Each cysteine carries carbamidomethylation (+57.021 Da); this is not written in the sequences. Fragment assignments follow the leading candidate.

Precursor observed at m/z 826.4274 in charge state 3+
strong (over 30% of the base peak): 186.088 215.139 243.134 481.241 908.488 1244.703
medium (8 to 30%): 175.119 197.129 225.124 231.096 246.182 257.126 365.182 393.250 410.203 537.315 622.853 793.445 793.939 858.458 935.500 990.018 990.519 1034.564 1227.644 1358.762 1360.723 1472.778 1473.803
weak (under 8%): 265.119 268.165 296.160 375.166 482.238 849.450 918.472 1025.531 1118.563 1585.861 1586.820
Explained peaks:
246.182 y2 +VK
393.250 y3 +F
197.129 y3^2+
935.500 y7
1034.564 y8 +V
1244.703 y10 +PI
622.853 y10^2+
1358.762 y11 +N
1472.778 y12 +N
1585.861 y13 +L
793.445 y13^2+
908.488 y15^2+ +TE
990.018 y16^2+ +Y
1025.531 y17^2+ +A
243.134 b2 +EL
918.472 y7-NH3
849.450 y14-NH3^2+
225.124 b2-H2O
296.160 b3-H2O
410.203 b4-H2O
481.241 b5-H2O
215.139 a2
186.088 int. AN
231.096 int. TE
257.126 int. ANA
265.119 int. YT
793.939 y13^2+ 13C
990.519 y16^2+ 13C
Peptide matches:
#1 ELANAYTELNNPIVQREEFVK (confidence 99%)
Monoisotopic mass: 2476.2598 Da
Precursor mass error: +0.2 ppm
Cleavages seen: 12 of 20
Observed mass: 2476.260 Da
Order not shown by the fragments: E1-L2, A3-N4, T7-E8, P12-I13, Q15-E18, V20-K21

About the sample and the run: The sample was prepared from Leishmania mexicana MHOM/GT/2001/U1103. The peptides result from digestion with trypsin. Instrument = Q Exactive.